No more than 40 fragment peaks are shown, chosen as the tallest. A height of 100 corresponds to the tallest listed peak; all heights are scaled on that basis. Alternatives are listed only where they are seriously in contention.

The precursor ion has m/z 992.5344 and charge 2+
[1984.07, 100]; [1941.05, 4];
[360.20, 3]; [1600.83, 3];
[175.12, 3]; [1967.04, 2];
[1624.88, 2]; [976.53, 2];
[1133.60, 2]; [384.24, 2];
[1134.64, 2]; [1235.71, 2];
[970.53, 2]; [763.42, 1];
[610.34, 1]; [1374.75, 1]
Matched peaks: y1+ at 175.12 | y3+ at 360.20 | b4+ at 384.24 | b6+ at 610.34 | y10+ at 1133.60 | b12+ at 1235.71 | y12+ at 1374.75 | y14+ at 1600.83 | b15+ at 1624.88 | p+ at 1984.07
Putative IDs:
1. AGVRPEQIGIITPYEGQR, 90%
Molecular formula: C87H142N26O27 | Monoisotopic mass: 1983.0538 Da | Precursor error: +0.2 ppm | Explained intensity: 90% | Stretches of unproven order: A1-R4, P5-E6, Q7-I8, G9-T12, P13-E15, G16-Q17

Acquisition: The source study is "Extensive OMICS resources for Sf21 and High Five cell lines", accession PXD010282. The study covers Spodoptera frugiperda and Trichoplusia ni. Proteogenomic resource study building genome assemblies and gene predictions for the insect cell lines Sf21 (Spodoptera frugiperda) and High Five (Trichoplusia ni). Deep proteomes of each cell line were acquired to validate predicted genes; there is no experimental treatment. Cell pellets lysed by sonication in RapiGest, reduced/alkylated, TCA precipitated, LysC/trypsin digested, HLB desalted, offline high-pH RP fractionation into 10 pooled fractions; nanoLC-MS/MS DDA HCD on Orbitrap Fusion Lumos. Recorded for this sample: strain: High Five; material: cells; extract: tryptic peptides, high pH reversed-phase prefractionated; method: MaxQuant Andromeda peak list, HCD FTMS. Digested with trypsin. Processing: isotope clusters collapsed and converted to charge 1; other peaks left as measured.